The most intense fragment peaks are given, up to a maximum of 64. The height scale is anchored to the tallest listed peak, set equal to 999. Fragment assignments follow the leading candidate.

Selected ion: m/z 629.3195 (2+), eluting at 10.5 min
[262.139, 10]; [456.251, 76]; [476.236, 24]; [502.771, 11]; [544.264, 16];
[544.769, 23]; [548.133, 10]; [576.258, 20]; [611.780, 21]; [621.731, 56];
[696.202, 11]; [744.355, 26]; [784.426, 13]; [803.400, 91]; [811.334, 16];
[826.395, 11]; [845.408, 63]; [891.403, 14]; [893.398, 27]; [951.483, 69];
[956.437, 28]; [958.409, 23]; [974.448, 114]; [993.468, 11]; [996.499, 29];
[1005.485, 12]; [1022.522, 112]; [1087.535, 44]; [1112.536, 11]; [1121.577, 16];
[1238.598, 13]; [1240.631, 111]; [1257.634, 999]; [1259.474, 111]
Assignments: 1257.63 is p | 974.45 is y8 | 845.41 is y7 | 1087.54 is y9 | 996.50 is b9 | 956.44 is y8-H2O | 744.36 is y6 | 544.26 is y9++ | 784.43 is b7 | 262.14 is y2
Sequence: GIIETNRPDDK - 0.99
Formula: C52H88N16O20 | Calculated mass: 1256.6361 Da | Precursor mass error: -9.2 ppm | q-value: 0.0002 | From protein: PCI domain-containing protein (PDIGIT_LOCUS4688, A0A9W4U8H1) | Position in protein: 442-452 | Protein's organism: Periconia digitata | Neutral mass: 1256.624 Da | Order taken from the database: G1-I2, N6-R7, P8-D9, D10-K11
Looks chimeric with: HVAPPVSDPPSR/2 at m/z 629.83, with 456.25 is y4 | 803.40 is b8 | 951.48 is y9 | 1022.52 is y10

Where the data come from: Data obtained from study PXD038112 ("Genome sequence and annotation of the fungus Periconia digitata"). The origin of the sample is Periconia digitata. Experimental condition: strain: Y3 (CNCM I-4278); material: mycelium. Digest: trypsin. The instrument in this experiment was timsTOF Pro.